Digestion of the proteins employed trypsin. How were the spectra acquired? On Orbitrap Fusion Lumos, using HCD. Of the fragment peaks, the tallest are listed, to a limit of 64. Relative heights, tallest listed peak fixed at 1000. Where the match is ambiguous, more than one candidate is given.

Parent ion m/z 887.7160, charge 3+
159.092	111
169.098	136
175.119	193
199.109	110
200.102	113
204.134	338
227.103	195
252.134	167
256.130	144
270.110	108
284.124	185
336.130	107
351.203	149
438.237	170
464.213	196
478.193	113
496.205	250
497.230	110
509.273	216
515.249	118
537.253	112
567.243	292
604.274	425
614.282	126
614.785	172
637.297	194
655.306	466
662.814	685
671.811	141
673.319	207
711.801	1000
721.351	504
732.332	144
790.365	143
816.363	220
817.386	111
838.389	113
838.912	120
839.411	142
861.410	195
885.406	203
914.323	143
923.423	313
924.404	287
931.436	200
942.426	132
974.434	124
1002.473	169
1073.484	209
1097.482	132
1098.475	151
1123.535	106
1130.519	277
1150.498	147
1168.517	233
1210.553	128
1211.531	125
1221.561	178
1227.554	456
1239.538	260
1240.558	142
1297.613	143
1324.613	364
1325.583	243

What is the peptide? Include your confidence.
  PGTSTAGTPDGPEAPPGPDAS[+79.9663]PDASFGK | secure

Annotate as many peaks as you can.
169.098 internal AP | 199.109 internal TP | 204.134 y2 | 227.103 internal PE | 252.134 internal PPG | 256.130 b3 | 270.110 internal PDG | 284.124 internal GPE | 351.203 y3 | 438.237 y4 | 464.213 internal PPGPD | 496.205 internal PDGPE | 497.230 b6-H2O | 509.273 y5 | 515.249 b6 | 537.253 y11-H3PO4++ | 567.243 internal PDGPEA | 614.282 y13-H3PO4++ | 614.785 y13-H3PO4++ M+1 | 655.306 b8-H2O | 662.814 y14-H3PO4++ | 673.319 b8 | 711.801 y14++ | 721.351 y7 | 790.365 y8-H3PO4 | 861.410 y9-H3PO4 | 885.406 b10 | 924.404 b11-H2O | 942.426 b11 | 1073.484 y11-H3PO4 | 1130.519 y12-H3PO4 | 1150.498 b13-H2O | 1168.517 b13 | 1221.561 b14-H2O | 1227.554 y13-H3PO4 | 1239.538 b14 | 1324.613 y14-H3PO4

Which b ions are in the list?
b3, b6, b8, b10, b11, b13 and b14.